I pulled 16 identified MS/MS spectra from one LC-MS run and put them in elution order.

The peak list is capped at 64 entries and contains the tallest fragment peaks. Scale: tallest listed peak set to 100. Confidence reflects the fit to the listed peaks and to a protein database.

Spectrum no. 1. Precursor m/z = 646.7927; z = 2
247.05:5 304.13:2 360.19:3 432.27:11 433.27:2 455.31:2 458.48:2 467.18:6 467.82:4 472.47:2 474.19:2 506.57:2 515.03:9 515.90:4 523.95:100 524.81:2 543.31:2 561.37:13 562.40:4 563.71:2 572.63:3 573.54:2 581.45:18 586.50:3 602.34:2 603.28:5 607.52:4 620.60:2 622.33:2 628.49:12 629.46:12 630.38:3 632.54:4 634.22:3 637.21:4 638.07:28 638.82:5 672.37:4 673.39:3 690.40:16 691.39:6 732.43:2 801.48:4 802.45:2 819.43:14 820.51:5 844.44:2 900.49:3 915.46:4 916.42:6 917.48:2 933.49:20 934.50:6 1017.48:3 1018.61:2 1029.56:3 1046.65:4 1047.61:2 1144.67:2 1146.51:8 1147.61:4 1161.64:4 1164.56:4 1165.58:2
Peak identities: [(432.27, "y3"), (561.37, "y4"), (690.40, "y5"), (819.43, "y6"), (933.49, "y7"), (1046.65, "y8"), (523.95, "y8(2+)"), (1161.64, "y9"), (581.45, "y9(2+)"), (247.05, "b2"), (360.19, "b3"), (474.19, "b4"), (603.28, "b5"), (1017.48, "b8"), (1146.51, "b9"), (543.31, "y4-H2O"), (672.37, "y5-H2O"), (801.48, "y6-H2O"), (915.46, "y7-H2O"), (916.42, "y7-NH3"), (1029.56, "y8-NH3"), (515.03, "y8-H2O(2+)"), (638.07, "p-H2O(2+)"), (433.27, "y3+i"), (562.40, "y4+i"), (691.39, "y5+i"), (820.51, "y6+i"), (917.48, "y7-NH3+i"), (934.50, "y7+i"), (1018.61, "b8+i"), (1047.61, "y8+i"), (1147.61, "b9+i")]
Likeliest peptide: MDLNEEEREK
Confidence in the match: almost certain, 99%
Modified residues: none
Molecular formula: C51H85N15O22S
Calculated mass: 1291.5714 Da
Bond coverage: 9 of 9

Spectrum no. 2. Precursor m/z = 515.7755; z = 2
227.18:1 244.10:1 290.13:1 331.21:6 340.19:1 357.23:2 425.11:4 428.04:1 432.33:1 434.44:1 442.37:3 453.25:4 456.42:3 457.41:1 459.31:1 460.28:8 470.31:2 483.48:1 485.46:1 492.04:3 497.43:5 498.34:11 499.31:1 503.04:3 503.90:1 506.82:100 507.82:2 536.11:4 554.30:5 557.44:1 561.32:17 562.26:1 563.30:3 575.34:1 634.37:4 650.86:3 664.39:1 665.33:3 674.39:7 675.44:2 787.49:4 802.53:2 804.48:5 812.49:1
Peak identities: [(331.21, "y3"), (460.28, "y4"), (561.32, "y5"), (674.39, "y6"), (787.49, "y7"), (357.23, "b3"), (453.25, "b4-NH3"), (554.30, "b5-NH3"), (506.82, "p-H2O(2+)"), (562.26, "y5+i"), (675.44, "y6+i")]
Likeliest peptide: QDLLTEPSK
Confidence in the match: almost certain, 99%
Modified residues: none
Molecular formula: C44H75N11O17
Calculated mass: 1029.5342 Da
Bond coverage: 5 of 8

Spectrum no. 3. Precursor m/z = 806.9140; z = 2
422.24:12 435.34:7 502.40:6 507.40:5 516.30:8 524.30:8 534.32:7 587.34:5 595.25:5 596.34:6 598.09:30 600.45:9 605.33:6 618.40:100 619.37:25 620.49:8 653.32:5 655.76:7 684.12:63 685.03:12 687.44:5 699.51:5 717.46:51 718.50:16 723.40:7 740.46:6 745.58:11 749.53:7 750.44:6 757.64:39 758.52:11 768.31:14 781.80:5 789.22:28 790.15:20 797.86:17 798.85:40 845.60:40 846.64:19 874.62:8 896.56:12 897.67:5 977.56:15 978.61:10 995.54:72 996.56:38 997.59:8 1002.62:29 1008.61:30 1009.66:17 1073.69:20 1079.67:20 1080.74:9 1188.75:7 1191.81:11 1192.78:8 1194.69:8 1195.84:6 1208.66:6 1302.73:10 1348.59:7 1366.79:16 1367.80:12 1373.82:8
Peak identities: [(422.24, "y4"), (618.40, "y6"), (717.46, "y7"), (845.60, "y8"), (1008.61, "y9"), (1079.67, "y10"), (1194.69, "y11"), (598.09, "y11(2+)"), (1366.79, "y13"), (684.12, "y13(2+)"), (757.64, "y14(2+)"), (534.32, "b5"), (605.33, "b6"), (768.31, "b7"), (896.56, "b8"), (995.54, "b9"), (596.34, "b11(2+)"), (600.45, "y6-H2O"), (699.51, "y7-H2O"), (516.30, "b5-H2O"), (587.34, "b6-H2O"), (977.56, "b9-H2O"), (740.46, "a7"), (797.86, "p-H2O(2+)"), (798.85, "p-NH3(2+)"), (619.37, "y6+i"), (718.50, "y7+i"), (846.64, "y8+i"), (897.67, "b8+i"), (978.61, "b9-H2O+i"), (996.56, "b9+i"), (1009.66, "y9+i"), (1080.74, "y10+i"), (1195.84, "y11+i"), (1367.80, "y13+i")]
Likeliest peptide: VFGDDAYKVPVSSTK
Confidence in the match: almost certain, 99%
Modified residues: none
Molecular formula: C73H113N17O24
Calculated mass: 1611.8144 Da
Bond coverage: 9 of 14

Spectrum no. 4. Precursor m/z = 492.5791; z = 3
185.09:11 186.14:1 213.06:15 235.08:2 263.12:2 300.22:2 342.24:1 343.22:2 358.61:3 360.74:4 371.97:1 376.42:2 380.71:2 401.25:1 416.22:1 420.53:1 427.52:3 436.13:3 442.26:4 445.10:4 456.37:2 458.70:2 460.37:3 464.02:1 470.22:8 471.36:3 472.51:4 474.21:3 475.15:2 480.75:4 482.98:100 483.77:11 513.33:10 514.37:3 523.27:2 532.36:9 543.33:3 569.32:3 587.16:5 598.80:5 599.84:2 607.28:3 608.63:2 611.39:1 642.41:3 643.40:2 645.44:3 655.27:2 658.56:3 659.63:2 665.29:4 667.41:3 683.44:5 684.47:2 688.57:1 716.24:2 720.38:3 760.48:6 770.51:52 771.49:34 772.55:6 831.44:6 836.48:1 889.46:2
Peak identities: [(532.36, "y5"), (645.44, "y6"), (760.48, "y7"), (380.71, "y7(2+)"), (889.46, "y8"), (667.41, "y12(2+)"), (831.44, "b8"), (470.22, "b5-H2O"), (569.32, "b6-H2O"), (471.36, "b5-H2O+i")]
Likeliest peptide: AAEESVEDINSALK
Confidence in the match: highly likely, 90%
Modified residues: none
Molecular formula: C61H102N16O26
Calculated mass: 1474.7151 Da
Bond coverage: 5 of 13

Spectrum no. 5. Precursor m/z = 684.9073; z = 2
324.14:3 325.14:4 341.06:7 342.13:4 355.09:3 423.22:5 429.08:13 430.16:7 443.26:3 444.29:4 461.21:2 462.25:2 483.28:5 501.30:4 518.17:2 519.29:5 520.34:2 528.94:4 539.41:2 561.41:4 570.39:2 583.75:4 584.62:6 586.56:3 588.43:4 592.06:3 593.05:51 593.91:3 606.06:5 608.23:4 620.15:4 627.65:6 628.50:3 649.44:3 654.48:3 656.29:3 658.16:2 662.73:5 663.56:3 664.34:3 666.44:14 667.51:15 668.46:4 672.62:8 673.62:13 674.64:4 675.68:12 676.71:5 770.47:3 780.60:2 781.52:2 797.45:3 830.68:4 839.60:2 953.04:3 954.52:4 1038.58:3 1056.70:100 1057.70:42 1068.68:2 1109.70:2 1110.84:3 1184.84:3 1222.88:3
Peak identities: [(588.43, "y5"), (1056.70, "y9"), (1184.84, "y10"), (593.05, "y10(2+)"), (649.44, "y11(2+)"), (539.41, "b5"), (668.46, "b6"), (781.52, "b7"), (1109.70, "b10"), (1222.88, "b11"), (1038.58, "y9-H2O"), (1057.70, "y9+i")]
Likeliest peptide: ALKPEEISQIIK
Confidence in the match: almost certain, 99%
Modified residues: none
Molecular formula: C62H109N15O19
Calculated mass: 1367.8024 Da
Bond coverage: 8 of 11

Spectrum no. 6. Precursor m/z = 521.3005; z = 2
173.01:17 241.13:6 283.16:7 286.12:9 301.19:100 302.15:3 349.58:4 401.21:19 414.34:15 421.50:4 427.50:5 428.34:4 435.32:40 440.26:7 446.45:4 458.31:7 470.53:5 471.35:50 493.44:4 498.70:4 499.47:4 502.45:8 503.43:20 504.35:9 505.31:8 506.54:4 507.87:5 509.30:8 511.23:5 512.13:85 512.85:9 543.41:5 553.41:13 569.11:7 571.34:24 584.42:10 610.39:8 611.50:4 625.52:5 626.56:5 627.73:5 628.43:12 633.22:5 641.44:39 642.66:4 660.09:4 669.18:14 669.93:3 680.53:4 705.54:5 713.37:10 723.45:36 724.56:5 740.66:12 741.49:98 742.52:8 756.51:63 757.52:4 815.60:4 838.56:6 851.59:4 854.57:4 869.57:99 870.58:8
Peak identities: [(301.19, "y3"), (414.34, "y4"), (471.35, "y5"), (584.42, "y6"), (641.44, "y7"), (756.51, "y8"), (869.57, "y9"), (435.32, "y9(2+)"), (173.01, "b2"), (286.12, "b3"), (401.21, "b4"), (458.31, "b5"), (571.34, "b6"), (628.43, "b7"), (741.49, "b8"), (838.56, "b9"), (283.16, "y3-H2O"), (851.59, "y9-H2O"), (440.26, "b5-H2O"), (553.41, "b6-H2O"), (610.39, "b7-H2O"), (723.45, "b8-H2O"), (543.41, "a6"), (512.13, "p-H2O(2+)"), (611.50, "b7-H2O+i"), (724.56, "b8-H2O+i"), (742.52, "b8+i"), (757.52, "y8+i"), (870.58, "y9+i")]
Likeliest peptide: TALDGLGLPGK
Confidence in the match: almost certain, 99%
Modified residues: none
Molecular formula: C46H80N12O15
Calculated mass: 1040.5866 Da
Bond coverage: 8 of 10

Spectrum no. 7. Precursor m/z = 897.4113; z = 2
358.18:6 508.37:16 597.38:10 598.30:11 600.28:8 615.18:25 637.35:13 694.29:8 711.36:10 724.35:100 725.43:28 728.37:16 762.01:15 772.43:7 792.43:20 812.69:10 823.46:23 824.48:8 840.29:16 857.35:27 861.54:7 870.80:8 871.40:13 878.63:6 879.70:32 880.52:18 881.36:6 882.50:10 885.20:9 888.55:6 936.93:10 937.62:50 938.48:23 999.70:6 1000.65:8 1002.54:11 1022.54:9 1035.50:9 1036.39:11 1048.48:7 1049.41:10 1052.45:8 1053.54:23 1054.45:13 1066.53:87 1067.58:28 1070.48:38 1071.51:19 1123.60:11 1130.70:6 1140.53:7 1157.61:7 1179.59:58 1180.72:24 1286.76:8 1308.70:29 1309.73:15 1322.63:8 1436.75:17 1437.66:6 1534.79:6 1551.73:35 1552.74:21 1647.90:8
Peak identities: [(508.37, "y4"), (637.35, "y5"), (724.35, "y6"), (823.46, "y7"), (937.62, "y8"), (1066.53, "y9"), (1179.59, "y10"), (1308.70, "y11"), (1436.75, "y12"), (1551.73, "y13"), (358.18, "b3"), (615.18, "b5"), (728.37, "b6"), (857.35, "b7"), (1070.48, "b9"), (1157.61, "b10"), (1048.48, "y9-H2O"), (1049.41, "y9-NH3"), (1534.79, "y13-NH3"), (597.38, "b5-H2O"), (598.30, "b5-NH3"), (711.36, "b6-NH3"), (1052.45, "b9-H2O"), (1053.54, "b9-NH3"), (1140.53, "b10-NH3"), (840.29, "b7-NH3 or y14(2+)"), (888.55, "p-H2O(2+)"), (725.43, "y6+i"), (824.48, "y7+i"), (938.48, "y8+i"), (1054.45, "b9-NH3+i"), (1067.58, "y9+i"), (1071.51, "b9+i"), (1180.72, "y10+i"), (1309.73, "y11+i"), (1437.66, "y12+i"), (1552.74, "y13+i")]
Likeliest peptide: NQDQEIENVSEDFVK
Confidence in the match: almost certain, 99%
Modified residues: none
Molecular formula: C75H116N20O31
Calculated mass: 1792.8115 Da
Bond coverage: 10 of 14

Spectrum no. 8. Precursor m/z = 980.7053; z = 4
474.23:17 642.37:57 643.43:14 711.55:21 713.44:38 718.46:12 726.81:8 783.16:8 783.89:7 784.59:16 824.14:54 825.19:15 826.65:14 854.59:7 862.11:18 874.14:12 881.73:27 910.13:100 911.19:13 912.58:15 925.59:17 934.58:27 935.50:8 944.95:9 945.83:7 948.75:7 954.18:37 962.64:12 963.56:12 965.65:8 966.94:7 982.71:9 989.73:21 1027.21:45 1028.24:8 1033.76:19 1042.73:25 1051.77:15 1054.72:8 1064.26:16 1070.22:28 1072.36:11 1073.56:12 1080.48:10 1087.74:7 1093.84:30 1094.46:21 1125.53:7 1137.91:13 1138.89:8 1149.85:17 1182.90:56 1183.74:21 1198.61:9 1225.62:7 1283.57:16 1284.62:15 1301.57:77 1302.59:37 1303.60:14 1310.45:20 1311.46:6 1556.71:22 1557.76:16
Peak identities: [(474.23, "y4"), (642.37, "y6"), (713.44, "y7"), (784.59, "y8"), (912.58, "y9"), (1054.72, "y11"), (711.55, "y15(2+)"), (824.14, "y17(2+)"), (881.73, "y18(2+)"), (910.13, "y19(2+)"), (1027.21, "y21(2+)"), (1182.90, "y24(2+)"), (1310.45, "y27(2+)"), (1301.57, "b11"), (1556.71, "b14"), (934.58, "b17(2+)"), (1051.77, "b19(2+)"), (1137.91, "b21(2+)"), (965.65, "y10-H2O"), (1283.57, "b11-H2O"), (1042.73, "b19-H2O(2+)"), (643.43, "y6+i"), (1284.62, "b11-H2O+i"), (1302.59, "b11+i"), (1557.76, "b14+i")]
Likeliest peptide: M[Oxidation]EGQFSEFNSQPSAPTLSFGDPQPQAAAAQAAPAPETK
Confidence in the match: highly likely, 90%
Modified residues: oxidation on M1
Molecular formula: C170H255N45O60S
Calculated mass: 3918.8007 Da
Bond coverage: 13 of 37

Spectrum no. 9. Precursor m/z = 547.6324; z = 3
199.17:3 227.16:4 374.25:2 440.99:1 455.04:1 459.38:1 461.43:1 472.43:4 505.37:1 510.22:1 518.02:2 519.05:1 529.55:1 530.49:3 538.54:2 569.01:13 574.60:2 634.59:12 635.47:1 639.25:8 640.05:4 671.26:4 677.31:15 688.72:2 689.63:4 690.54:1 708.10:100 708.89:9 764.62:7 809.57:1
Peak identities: [(569.01, "y10(2+)"), (634.59, "y11(2+)"), (708.10, "y12(2+)"), (472.43, "y12(3+)"), (764.62, "y13(2+)"), (227.16, "b2"), (677.31, "b12(2+)"), (199.17, "a2")]
Likeliest peptide: ILFMGIEHPDISLR
Confidence in the match: highly likely, 90%
Modified residues: none
Molecular formula: C75H121N19O20S
Calculated mass: 1639.8756 Da
Bond coverage: 5 of 13

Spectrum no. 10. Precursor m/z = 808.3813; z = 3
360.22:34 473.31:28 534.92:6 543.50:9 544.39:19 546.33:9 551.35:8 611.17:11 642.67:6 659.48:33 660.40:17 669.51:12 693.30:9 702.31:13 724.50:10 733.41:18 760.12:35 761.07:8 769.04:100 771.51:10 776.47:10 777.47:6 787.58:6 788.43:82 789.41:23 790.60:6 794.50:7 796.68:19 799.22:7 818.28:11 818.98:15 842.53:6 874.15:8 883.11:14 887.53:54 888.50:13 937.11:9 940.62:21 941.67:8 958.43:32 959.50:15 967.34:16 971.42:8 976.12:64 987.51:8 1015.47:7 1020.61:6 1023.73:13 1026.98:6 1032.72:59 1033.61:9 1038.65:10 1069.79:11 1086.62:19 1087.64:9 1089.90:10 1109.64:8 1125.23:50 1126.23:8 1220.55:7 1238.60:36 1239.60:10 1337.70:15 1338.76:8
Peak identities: [(360.22, "y3"), (473.31, "y4"), (544.39, "y5"), (659.48, "y6"), (788.43, "y7"), (887.53, "y8"), (958.43, "y9"), (1086.62, "y10"), (693.30, "y13(2+)"), (937.11, "y18(2+)"), (987.51, "y19(2+)"), (551.35, "b5"), (794.50, "b8"), (1038.65, "b10"), (1109.64, "b11"), (1238.60, "b12"), (1337.70, "b13"), (669.51, "b13(2+)"), (733.41, "b14(2+)"), (769.04, "b15(2+)"), (883.11, "b17(2+)"), (976.12, "b19(2+)"), (1032.72, "b20(2+)"), (1089.90, "b21(2+)"), (1125.23, "b22(2+)"), (771.51, "y7-NH3"), (776.47, "b8-H2O"), (1020.61, "b10-H2O"), (546.33, "b11-H2O(2+)"), (1220.55, "b12-H2O"), (724.50, "b14-H2O(2+)"), (760.12, "b15-H2O(2+)"), (874.15, "b17-H2O(2+)"), (1023.73, "b20-H2O(2+)"), (940.62, "b18(2+) or y9-H2O"), (660.40, "y6+i"), (789.41, "y7+i"), (888.50, "y8+i"), (959.50, "y9+i"), (1087.64, "y10+i"), (1239.60, "b12+i"), (1338.76, "b13+i")]
Likeliest peptide: ATYNTGSVDEAEVQAVEDAINAR
Confidence in the match: almost certain, 99%
Modified residues: none
Molecular formula: C100H159N29O41
Calculated mass: 2422.1248 Da
Bond coverage: 16 of 22

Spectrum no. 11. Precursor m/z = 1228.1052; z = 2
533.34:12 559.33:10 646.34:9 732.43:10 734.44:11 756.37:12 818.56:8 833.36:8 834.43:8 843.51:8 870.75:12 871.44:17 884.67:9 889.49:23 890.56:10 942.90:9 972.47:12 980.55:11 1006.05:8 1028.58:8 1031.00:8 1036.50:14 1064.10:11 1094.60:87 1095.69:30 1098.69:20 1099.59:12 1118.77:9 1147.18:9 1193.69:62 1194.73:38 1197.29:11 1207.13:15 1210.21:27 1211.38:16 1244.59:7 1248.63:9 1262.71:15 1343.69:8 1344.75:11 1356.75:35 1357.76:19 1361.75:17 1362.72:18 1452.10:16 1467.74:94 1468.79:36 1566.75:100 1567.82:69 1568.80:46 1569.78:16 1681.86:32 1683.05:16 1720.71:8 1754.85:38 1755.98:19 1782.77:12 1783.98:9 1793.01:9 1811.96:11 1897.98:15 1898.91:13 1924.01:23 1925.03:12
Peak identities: [(732.43, "y8"), (833.36, "y9"), (980.55, "y10"), (1094.60, "y11"), (1193.69, "y12"), (1356.75, "y13"), (1566.75, "y15"), (1681.86, "y16"), (1897.98, "y18"), (1006.05, "y19(2+)"), (889.49, "b8"), (1099.59, "b10"), (1262.71, "b11"), (1361.75, "b12"), (1028.58, "b19(2+)"), (756.37, "b7-H2O"), (871.44, "b8-H2O"), (1244.59, "b11-H2O"), (1343.69, "b12-H2O"), (1793.01, "b16-H2O"), (890.56, "b8+i"), (1095.69, "y11+i"), (1194.73, "y12+i"), (1357.76, "y13+i"), (1567.82, "y15+i"), (1683.05, "y16+i"), (1898.91, "y18+i")]
Likeliest peptide: MLEALDTDPLYVNFTSGSTGVPK
Confidence in the match: almost certain, 99%
Modified residues: none
Molecular formula: C109H171N25O37S
Calculated mass: 2454.1988 Da
Bond coverage: 11 of 22

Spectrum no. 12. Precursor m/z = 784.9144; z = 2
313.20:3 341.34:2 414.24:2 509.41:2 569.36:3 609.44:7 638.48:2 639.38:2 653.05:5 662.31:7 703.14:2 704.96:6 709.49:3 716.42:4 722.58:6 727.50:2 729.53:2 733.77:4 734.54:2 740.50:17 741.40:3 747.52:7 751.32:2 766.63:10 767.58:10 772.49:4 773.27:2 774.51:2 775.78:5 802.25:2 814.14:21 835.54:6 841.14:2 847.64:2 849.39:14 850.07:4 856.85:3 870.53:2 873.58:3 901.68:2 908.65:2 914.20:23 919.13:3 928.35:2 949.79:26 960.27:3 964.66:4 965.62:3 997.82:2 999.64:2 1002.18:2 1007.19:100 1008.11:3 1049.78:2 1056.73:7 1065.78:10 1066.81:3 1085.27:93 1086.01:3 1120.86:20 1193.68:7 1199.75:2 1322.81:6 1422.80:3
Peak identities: [(609.44, "y5"), (722.58, "y6"), (835.54, "y7"), (964.66, "y8"), (1065.78, "y9"), (1193.68, "y11"), (1322.81, "y12"), (847.64, "b8"), (1422.80, "b13"), (716.42, "b7-H2O"), (965.62, "y8+i"), (1066.81, "y9+i")]
Likeliest peptide: FVEGATELIYDALK
Confidence in the match: highly likely, 90%
Modified residues: none
Molecular formula: C73H113N15O23
Calculated mass: 1567.8134 Da
Bond coverage: 8 of 13

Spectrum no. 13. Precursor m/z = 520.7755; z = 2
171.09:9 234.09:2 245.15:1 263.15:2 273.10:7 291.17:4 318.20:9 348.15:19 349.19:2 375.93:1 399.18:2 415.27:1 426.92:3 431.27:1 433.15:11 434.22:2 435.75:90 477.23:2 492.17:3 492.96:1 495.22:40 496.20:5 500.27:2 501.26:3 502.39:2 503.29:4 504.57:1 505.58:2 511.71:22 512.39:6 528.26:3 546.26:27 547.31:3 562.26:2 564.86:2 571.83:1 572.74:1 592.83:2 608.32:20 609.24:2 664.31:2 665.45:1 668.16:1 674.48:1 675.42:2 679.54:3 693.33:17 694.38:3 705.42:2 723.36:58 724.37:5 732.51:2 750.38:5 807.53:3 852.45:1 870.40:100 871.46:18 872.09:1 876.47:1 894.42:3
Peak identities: [(291.17, "y3"), (348.15, "y4"), (495.22, "y5"), (608.32, "y6"), (723.36, "y7"), (870.40, "y8"), (435.75, "y8(2+)"), (492.17, "y9(2+)"), (171.09, "b2"), (318.20, "b3"), (433.15, "b4"), (546.26, "b5"), (693.33, "b6"), (750.38, "b7"), (807.53, "b8"), (894.42, "b9"), (273.10, "y3-H2O"), (477.23, "y5-H2O"), (528.26, "b5-H2O"), (511.71, "p-H2O(2+)"), (434.22, "b4+i"), (496.20, "y5+i"), (547.31, "b5+i"), (609.24, "y6+i"), (694.38, "b6+i"), (724.37, "y7+i"), (871.46, "y8+i")]
Likeliest peptide: GLFDLFGGSK
Confidence in the match: almost certain, 99%
Modified residues: none
Molecular formula: C49H73N11O14
Calculated mass: 1039.5338 Da
Bond coverage: 9 of 9

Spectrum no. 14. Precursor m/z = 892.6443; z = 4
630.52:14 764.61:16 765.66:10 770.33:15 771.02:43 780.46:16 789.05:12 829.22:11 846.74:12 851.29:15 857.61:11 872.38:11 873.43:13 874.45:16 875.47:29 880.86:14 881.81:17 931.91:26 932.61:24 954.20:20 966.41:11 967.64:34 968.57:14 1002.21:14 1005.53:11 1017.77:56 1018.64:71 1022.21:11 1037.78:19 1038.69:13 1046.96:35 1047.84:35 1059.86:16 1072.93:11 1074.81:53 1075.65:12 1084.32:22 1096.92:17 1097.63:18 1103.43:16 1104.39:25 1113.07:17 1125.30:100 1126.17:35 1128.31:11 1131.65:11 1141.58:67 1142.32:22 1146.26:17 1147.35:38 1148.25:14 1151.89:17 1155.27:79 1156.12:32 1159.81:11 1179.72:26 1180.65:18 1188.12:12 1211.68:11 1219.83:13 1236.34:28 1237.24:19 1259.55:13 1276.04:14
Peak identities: [(780.46, "y6"), (851.29, "y7"), (966.41, "y8"), (1155.27, "y20(2+)"), (1219.83, "y21(2+)"), (1276.04, "y22(2+)"), (1259.55, "b10"), (630.52, "b10(2+)"), (1179.72, "b20(2+)"), (1236.34, "b21(2+)")]
Likeliest peptide: THANEFWMIEPEMAFTHLDGLMDAEEDM[Oxidation]LK
Confidence in the match: highly likely, 85%
Modified residues: oxidation on M28
Molecular formula: C156H231N37O51S4
Calculated mass: 3566.5503 Da
Bond coverage: 8 of 29

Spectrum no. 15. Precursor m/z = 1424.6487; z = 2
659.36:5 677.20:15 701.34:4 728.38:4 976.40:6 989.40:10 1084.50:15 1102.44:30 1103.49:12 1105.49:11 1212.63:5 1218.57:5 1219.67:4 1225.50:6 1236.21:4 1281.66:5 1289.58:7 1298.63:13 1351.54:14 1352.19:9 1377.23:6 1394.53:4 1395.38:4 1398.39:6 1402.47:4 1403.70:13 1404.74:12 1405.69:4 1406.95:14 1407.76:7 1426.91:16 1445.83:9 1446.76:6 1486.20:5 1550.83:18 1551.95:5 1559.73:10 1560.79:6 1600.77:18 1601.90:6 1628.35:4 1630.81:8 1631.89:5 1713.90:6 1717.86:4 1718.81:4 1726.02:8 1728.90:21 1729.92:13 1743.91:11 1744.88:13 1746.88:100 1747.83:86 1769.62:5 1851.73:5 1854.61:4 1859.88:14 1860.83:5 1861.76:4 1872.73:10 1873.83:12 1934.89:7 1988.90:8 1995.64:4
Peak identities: [(677.20, "y6"), (976.40, "y9"), (1105.49, "y10"), (1218.57, "y11"), (1289.58, "y12"), (1403.70, "y13"), (1550.83, "y14"), (1746.88, "y16"), (1859.88, "y17"), (1988.90, "y18"), (989.40, "b8"), (1102.44, "b9"), (1298.63, "b11"), (1445.83, "b12"), (1559.73, "b13"), (1630.81, "b14"), (1743.91, "b15"), (659.36, "y6-H2O"), (1728.90, "y16-H2O"), (1084.50, "b9-H2O"), (1103.49, "b9+i"), (1219.67, "y11+i"), (1404.74, "y13+i"), (1446.76, "b12+i"), (1551.95, "y14+i"), (1560.79, "b13+i"), (1729.92, "y16-H2O+i"), (1744.88, "b15+i"), (1747.83, "y16+i"), (1860.83, "y17+i")]
Likeliest peptide: DYFATFDELPVFNAIEDAIEESGQQ
Confidence in the match: highly likely, 90%
Modified residues: none
Molecular formula: C128H182N28O46
Calculated mass: 2847.2763 Da
Bond coverage: 10 of 24

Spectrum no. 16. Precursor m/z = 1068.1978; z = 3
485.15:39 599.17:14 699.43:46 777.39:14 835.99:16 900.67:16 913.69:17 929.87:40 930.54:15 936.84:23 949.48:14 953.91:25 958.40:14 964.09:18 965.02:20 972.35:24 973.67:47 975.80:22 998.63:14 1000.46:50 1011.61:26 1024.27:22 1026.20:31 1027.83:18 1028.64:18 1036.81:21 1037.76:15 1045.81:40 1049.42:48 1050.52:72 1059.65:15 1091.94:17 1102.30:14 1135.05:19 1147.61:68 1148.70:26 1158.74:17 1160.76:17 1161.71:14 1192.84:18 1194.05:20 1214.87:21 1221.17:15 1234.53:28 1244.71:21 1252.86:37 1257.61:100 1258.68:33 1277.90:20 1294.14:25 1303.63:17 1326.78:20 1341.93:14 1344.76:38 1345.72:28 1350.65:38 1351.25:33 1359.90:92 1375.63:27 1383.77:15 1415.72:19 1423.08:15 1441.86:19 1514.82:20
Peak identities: [(485.15, "y3"), (699.43, "y5"), (1000.46, "y8"), (1147.61, "y9"), (1375.63, "y11"), (929.87, "y15(2+)"), (973.67, "y16(2+)"), (1160.76, "y19(2+)"), (1011.61, "b9"), (1158.74, "b10"), (1257.61, "b11"), (1344.76, "b12"), (972.35, "b17(2+)"), (1028.64, "b18(2+)"), (1102.30, "b19(2+)"), (1252.86, "b22(2+)"), (1359.90, "b24(2+)"), (1514.82, "b26(2+)"), (1194.05, "b21-H2O(2+)"), (1294.14, "b23-H2O(2+)"), (1350.65, "b24-H2O(2+)"), (1148.70, "y9+i"), (1258.68, "b11+i"), (1345.72, "b12+i")]
Likeliest peptide: LLFHDISGQFVSPEEQDIFSDVTIYFR
Confidence in the match: almost certain, 99%
Modified residues: none
Molecular formula: C149H216N34O45
Calculated mass: 3201.5659 Da
Bond coverage: 12 of 26

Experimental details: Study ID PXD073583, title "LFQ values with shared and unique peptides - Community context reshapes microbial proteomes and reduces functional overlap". Sample details: medium: YCFA medium. Protein cleavage by trypsin. Fragmentation was done with CID. Low-resolution MS/MS; allow 0.5 m/z on fragment masses.